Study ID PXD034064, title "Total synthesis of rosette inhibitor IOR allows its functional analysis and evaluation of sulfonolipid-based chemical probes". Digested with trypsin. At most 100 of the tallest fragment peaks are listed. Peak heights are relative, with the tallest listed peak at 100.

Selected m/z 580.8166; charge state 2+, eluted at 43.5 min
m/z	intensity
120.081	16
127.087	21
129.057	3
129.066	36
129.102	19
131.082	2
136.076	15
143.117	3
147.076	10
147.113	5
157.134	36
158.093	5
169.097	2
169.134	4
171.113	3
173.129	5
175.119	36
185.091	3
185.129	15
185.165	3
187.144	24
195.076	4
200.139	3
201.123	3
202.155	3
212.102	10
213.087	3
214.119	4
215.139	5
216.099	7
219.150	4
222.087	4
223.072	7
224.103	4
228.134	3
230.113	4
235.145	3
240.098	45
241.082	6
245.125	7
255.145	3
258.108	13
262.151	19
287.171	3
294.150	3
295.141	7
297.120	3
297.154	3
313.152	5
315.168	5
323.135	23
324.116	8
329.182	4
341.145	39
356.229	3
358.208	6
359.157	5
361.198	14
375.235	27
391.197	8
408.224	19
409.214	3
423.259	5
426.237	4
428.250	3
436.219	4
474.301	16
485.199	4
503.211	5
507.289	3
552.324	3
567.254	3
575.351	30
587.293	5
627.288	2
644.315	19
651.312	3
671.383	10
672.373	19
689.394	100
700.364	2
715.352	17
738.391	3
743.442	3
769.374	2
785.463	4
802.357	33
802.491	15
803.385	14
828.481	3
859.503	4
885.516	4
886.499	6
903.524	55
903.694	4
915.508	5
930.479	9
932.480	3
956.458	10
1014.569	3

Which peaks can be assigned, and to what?
158.093  y(1)-NH3
173.129  int TV-CO
175.119  y(1)
187.144  int TI-CO
200.139  int IN-CO
201.123  int TV
215.139  int TI
216.099  int NT
228.134  int IN
230.113  a(2)
240.098  b(2)-H2O
241.082  b(2)-NH3
245.125  y(2)-NH3
258.108  b(2)
262.151  y(2)
297.154  int NTV-H2O
315.168  int NTV
329.182  int TIN
341.145  b(3)-H2O
358.208  y(3)-NH3
359.157  b(3)
375.235  y(3)
428.250  int INTV
474.301  y(4)
507.289  y(9)-H2O++
575.351  y(5)
671.383  y(6)-H2O
672.373  y(6)-NH3
689.394  y(6)
769.374  b(7)-NH3
885.516  y(8)-H2O
886.499  y(8)-NH3
903.524  y(8)

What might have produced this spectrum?
EQTINTVISR
ID confidence: 0.99

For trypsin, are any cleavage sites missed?
Zero.

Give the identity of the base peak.
mz=689.394; ion=y(6); description=the last 6 residues (NTVISR), charge 1+